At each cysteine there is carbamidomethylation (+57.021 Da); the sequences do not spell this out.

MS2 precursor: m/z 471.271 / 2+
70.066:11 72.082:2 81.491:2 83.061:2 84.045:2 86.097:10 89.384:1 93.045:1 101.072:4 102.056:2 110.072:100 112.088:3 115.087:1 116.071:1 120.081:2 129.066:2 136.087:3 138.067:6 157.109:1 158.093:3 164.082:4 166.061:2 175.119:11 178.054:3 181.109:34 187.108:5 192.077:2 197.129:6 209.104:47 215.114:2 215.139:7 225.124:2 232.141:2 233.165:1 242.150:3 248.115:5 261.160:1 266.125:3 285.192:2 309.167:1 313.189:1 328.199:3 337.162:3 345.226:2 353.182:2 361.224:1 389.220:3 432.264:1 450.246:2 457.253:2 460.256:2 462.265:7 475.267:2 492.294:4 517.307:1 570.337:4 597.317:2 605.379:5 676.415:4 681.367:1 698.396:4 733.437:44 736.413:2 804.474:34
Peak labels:
- 175.119: y1
- 232.141: y2
- 345.226: y3
- 492.294: y4
- 605.379: y5
- 676.415: y6
- 733.437: y7
- 804.474: y8
- 209.104: b2
- 266.125: b3
- 337.162: b4
- 450.246: b5
- 597.317: b6
- 157.109: y1-H2O
- 158.093: y1-NH3
- 215.114: y2-NH3
- 328.199: y3-NH3
- 475.267: y4-NH3
- 248.115: b3-H2O
- 181.109: a2
- 309.167: a4
- 462.265: prec-H2O²⁺
- 101.072: internal AG-CO
- 129.066: internal AG
- 233.165: internal LF-CO
- 242.150: internal GAL
- 261.160: internal LF
- 313.189: internal AGAL
- 389.220: internal GALF
- 86.097: immonium L/I
- 110.072: immonium H
- 112.088: immonium R-NH3
- 120.081: immonium F
Proposed peptides:
- HAGALFLGR (confident, 99%)
Chemical formula: C43H68N14O10; Calculated mass: 940.5243 Da; Intensity explained: 80%; Bonds covered: 8 of 8; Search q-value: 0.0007; Observed mass: 940.527 Da; Order not fixed by the main ion series: none

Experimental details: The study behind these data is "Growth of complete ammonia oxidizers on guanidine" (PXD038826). The material is from Candidatus Nitrospira inopinata. Digestion was done with trypsin. The spectra come from Q Exactive HF, and fragmentation was by HCD.